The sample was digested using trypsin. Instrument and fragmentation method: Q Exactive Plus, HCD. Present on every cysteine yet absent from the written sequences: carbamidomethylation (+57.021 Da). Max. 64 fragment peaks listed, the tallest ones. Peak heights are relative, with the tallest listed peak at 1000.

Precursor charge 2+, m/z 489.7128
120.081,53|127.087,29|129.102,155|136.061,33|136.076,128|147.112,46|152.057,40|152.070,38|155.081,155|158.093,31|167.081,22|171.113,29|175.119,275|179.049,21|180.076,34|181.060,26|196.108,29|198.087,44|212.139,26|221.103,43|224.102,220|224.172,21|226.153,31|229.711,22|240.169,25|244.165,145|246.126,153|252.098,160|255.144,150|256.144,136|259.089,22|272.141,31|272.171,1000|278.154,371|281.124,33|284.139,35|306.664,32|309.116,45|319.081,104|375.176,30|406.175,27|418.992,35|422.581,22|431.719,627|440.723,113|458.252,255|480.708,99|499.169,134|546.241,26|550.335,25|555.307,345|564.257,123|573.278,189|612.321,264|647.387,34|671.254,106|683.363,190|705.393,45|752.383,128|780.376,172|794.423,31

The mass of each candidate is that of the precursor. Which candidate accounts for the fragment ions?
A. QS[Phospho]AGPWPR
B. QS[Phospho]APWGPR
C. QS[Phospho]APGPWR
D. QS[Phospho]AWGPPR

A fits best. Matched ions (b and y): 8 for A, 5 for B, 5 for C and 5 for D.

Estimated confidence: very high
Peak assignments: 272.171 y2+, 278.154 y4++, 555.307 y4+, 175.119 y1+, 612.321 y5+, 458.252 y3+, 683.363 y6+, 155.081 internal GP, 255.144 y2-NH3+, 256.144 internal PW-CO, 752.383 y7-H3PO4+, 440.723 prec-H3PO4++, 480.708 prec-H2O++, 198.087 b2-H3PO4+, 284.139 internal PW, 306.664 y5++, 158.093 y1-NH3+, 127.087 internal GP-CO